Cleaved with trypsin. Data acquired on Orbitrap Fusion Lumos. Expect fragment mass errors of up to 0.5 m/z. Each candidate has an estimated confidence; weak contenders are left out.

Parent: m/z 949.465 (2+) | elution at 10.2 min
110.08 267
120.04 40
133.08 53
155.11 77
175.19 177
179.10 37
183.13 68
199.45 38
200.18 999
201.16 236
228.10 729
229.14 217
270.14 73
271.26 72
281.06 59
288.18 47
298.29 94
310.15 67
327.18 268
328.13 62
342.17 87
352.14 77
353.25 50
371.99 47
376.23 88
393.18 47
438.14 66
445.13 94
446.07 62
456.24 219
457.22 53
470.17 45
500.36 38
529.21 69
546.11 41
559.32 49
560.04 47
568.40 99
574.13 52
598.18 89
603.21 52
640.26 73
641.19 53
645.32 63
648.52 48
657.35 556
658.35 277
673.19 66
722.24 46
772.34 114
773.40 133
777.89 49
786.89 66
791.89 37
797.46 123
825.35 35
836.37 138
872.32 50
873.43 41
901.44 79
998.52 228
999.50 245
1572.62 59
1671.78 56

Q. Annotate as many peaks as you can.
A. 175.19 y1, 288.18 y2, 529.21 y4, 657.35 y5, 772.34 y6, 901.44 y7, 998.52 y8, 568.40 y9^2+, 648.52 y10^2+, 836.37 y13^2+, 228.10 b2, 327.18 b3, 456.24 b4, 603.21 b5, 270.14 y2-18, 640.26 y5-17, 559.32 y9-18^2+, 310.15 b3-17, 438.14 b4-18, 200.18 a2, 872.32 a7, 110.08 Imm-H, 120.04 Imm-F, 457.22 b4 13C, 658.35 y5 13C

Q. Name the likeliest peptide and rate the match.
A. NIVEFC[Carbamidomethyl]HPEDQQLLR
ID confidence: almost certain

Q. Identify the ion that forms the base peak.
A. Ion: a2. m/z: 200.18. Corresponds to the first 2 residues (NI), charge 1+, minus CO.